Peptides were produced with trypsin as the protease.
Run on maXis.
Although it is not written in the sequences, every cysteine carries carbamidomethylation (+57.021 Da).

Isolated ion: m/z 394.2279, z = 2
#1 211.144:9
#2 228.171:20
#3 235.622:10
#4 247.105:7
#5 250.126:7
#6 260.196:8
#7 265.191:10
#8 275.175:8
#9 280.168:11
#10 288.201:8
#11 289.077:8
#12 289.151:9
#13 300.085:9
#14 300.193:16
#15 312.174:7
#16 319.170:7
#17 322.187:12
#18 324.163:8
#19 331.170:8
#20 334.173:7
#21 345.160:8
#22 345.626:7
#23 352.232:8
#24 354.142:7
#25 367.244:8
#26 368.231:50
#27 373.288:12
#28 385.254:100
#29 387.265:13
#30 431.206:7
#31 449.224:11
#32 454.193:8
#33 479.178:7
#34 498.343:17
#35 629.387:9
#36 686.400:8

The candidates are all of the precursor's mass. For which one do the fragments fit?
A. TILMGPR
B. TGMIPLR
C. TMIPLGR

B, sequence TGMIPLR.

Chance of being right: 99%
Ion assignments:
* 211.14 = int(IP)
* 288.20 = y2
* 367.24 = y3-H2O
* 368.23 = y3-NH3
* 385.25 = y3
* 498.34 = y4
* 629.39 = y5
* 686.40 = y6